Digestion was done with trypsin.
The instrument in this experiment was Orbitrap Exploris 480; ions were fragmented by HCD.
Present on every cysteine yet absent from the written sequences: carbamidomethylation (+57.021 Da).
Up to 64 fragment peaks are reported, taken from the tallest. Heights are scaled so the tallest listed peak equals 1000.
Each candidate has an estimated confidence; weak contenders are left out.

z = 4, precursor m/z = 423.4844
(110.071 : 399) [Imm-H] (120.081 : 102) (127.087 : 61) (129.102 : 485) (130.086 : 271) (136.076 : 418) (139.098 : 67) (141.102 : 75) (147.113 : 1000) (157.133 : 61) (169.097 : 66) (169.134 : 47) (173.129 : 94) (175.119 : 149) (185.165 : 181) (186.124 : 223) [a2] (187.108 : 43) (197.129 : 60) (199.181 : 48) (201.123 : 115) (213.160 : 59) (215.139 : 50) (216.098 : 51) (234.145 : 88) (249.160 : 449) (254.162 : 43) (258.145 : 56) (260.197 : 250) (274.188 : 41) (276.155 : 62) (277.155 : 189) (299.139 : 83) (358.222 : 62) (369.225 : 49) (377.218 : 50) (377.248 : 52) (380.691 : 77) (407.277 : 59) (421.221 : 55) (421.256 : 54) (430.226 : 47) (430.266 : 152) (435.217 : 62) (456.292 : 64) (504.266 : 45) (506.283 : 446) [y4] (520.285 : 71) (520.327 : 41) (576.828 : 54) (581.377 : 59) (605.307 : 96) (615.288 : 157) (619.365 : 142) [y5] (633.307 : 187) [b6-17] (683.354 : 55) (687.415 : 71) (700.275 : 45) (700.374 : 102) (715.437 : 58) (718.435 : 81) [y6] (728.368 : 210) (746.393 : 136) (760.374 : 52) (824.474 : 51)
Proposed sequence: NVGELHSVHVIPRPH - 0.50